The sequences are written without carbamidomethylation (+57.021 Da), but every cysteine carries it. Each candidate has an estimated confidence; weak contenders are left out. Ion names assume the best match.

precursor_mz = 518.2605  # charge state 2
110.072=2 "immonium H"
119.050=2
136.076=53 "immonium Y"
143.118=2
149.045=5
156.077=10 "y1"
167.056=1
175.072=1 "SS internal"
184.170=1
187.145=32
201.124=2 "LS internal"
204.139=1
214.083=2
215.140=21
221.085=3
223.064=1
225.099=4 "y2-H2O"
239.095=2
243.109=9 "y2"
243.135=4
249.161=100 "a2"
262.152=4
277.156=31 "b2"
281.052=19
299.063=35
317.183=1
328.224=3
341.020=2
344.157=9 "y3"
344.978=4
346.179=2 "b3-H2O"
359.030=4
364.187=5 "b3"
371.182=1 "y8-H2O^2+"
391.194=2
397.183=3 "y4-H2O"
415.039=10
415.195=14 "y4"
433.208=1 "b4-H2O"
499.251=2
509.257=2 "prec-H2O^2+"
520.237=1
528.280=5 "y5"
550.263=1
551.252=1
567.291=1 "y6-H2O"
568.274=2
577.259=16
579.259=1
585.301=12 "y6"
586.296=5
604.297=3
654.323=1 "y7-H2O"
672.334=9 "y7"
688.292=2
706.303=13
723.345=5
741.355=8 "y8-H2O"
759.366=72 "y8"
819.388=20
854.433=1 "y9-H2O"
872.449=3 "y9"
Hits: {"YLSSGIATSH": "secure"}
PTMs: none
Elemental formula: C45H70N12O16
Calculated monoisotopic mass: 1034.5033 Da
Matched intensity: 61%
Bond coverage: 9 of 9
Species: Homo sapiens

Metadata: The sample derives from Homo sapiens. The fragmentation method was HCD.